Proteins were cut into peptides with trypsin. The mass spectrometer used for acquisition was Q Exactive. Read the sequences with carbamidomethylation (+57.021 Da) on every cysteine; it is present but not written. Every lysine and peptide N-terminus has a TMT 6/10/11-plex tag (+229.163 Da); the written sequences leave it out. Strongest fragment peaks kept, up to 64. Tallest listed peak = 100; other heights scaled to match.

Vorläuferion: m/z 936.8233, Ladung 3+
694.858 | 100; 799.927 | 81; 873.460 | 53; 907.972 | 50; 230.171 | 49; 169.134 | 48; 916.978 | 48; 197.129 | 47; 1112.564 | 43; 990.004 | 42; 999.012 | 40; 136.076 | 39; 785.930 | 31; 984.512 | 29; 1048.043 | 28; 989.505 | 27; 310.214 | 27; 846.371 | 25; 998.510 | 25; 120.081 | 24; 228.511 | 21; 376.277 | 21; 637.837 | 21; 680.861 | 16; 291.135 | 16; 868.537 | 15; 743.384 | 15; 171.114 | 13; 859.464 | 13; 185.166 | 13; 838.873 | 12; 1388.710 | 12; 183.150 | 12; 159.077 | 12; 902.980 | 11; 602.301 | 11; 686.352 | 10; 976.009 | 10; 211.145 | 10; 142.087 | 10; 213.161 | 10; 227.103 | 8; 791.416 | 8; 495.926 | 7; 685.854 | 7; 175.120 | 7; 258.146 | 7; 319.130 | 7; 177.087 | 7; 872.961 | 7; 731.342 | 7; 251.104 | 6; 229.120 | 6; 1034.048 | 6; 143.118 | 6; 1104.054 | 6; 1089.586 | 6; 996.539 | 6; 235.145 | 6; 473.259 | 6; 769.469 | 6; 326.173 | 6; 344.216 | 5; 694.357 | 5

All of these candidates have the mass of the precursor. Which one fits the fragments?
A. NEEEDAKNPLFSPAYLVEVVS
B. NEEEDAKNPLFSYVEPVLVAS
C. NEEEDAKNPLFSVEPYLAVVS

Candidate B, NEEEDAKNPLFSYVEPVLVAS. Matched b and y fragment ions: 12 for A, 16 for B and 12 for C.

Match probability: 99%
Assigned peaks:
y2	177.087
b1	344.216
b2	473.259
b3	602.301
b4	731.342
b5	846.371
b7^2	637.837
b8	1388.710
b8^2	694.858
b9^2	743.384
b10^2	799.927
b11^2	873.460
b12^2	916.978
b13^2	998.510
b14^2	1048.043
b15^2	1112.564
y2-H2O	159.077
y3-H2O	258.146
b8-H2O^2	685.854
b10-NH3^2	791.416
b12-H2O^2	907.972
b13-H2O^2	989.505
b13-NH3^2	990.004
b15-NH3^2	1104.054
internal VA-CO	143.118
internal PV-CO	169.134
internal VA	171.114
internal PL-CO	183.150
internal VL-CO	185.166
internal PV	197.129
internal PL	211.145
internal VL	213.161
internal EP	227.103
internal VE	229.120
internal SY	251.104
internal PVL	310.214
internal VEP	326.173
Imm-F	120.081
Imm-Y	136.076
cleaved tag	230.171
b8-H2O^2 M+1	686.352
b13^2 M+1	999.012